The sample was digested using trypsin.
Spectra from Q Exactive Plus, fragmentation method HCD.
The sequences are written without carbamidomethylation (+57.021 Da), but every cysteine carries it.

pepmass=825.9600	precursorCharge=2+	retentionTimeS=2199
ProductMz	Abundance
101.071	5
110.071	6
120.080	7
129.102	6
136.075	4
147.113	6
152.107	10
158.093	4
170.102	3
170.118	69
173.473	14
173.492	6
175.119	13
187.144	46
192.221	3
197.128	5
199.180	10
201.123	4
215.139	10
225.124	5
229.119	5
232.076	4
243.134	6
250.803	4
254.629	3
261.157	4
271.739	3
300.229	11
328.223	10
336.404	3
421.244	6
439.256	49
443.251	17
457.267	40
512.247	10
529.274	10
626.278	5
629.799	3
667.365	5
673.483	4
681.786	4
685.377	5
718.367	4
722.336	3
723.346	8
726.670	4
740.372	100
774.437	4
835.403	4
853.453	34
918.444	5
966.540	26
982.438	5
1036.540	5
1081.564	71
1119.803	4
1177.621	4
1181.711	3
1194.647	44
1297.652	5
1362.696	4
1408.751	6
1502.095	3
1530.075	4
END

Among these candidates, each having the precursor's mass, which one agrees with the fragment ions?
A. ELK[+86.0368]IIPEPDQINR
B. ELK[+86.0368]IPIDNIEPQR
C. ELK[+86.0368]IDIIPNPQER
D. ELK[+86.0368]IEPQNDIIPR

Best fit: C
Matched ions (b and y): 6 for A, 7 for B, 10 for C and 6 for D.

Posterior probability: 0.90
Assigned peaks:
* 175.119 = y1
* 529.274 = y4
* 740.372 = y6
* 853.453 = y7
* 966.540 = y8
* 1081.564 = y9
* 1194.647 = y10
* 243.134 = b2
* 457.267 = b3
* 685.377 = b5
* 158.093 = y1-NH3
* 512.247 = y4-NH3
* 723.346 = y6-NH3
* 1177.621 = y10-NH3
* 225.124 = b2-H2O
* 439.256 = b3-H2O
* 667.365 = b5-H2O
* 215.139 = a2
* 201.123 = int. ID-CO
* 229.119 = int. ID
* 300.229 = int. LK[+86.0368]-CO
* 328.223 = int. LK[+86.0368]
* 443.251 = int. K[+86.0368]ID
* 101.071 = immonium Q